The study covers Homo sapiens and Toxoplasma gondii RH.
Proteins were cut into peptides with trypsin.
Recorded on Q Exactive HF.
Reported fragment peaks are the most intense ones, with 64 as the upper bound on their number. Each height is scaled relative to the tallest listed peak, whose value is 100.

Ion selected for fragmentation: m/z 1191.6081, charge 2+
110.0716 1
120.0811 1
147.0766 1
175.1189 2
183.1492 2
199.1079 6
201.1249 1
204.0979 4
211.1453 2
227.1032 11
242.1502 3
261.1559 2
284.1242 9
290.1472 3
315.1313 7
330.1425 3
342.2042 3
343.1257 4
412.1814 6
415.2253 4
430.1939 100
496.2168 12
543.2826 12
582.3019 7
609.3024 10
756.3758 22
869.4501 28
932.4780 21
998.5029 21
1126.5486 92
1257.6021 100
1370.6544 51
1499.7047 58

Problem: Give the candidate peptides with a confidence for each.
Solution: TAAHDLFLEGAMIEVLQIPEGQ - very strong

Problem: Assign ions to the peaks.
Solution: 110.0716 is imm H, 120.0811 is imm F, 147.0766 is y1+, 183.1492 is int. IP-CO, 199.1079 is int. PE-CO, 204.0979 is y2+, 211.1453 is int. IP, 227.1032 is int. PE, 242.1502 is int. LQ, 284.1242 is int. PEG, 315.1313 is y3-H2O+, 342.2042 is int. IEV, 412.1814 is y4-H2O+, 430.1939 is y4+, 496.2168 is b5+, 543.2826 is y5+, 609.3024 is b6+, 756.3758 is b7+, 869.4501 is b8+, 998.5029 is b9+, 1126.5486 is b11+, 1257.6021 is b12+, 1370.6544 is b13+, 1499.7047 is b14+

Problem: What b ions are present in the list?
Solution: b5, b6, b7, b8, b9, b11, b12, b13 and b14.

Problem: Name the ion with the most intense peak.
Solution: The m/z 430.1939 peak is y4+, meaning the last 4 residues (PEGQ), charge 1+.

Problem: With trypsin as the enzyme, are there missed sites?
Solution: Zero missed sites.

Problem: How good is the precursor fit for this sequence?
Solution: The calculated value is m/z 1191.6041, and the resulting error is +3.3 ppm.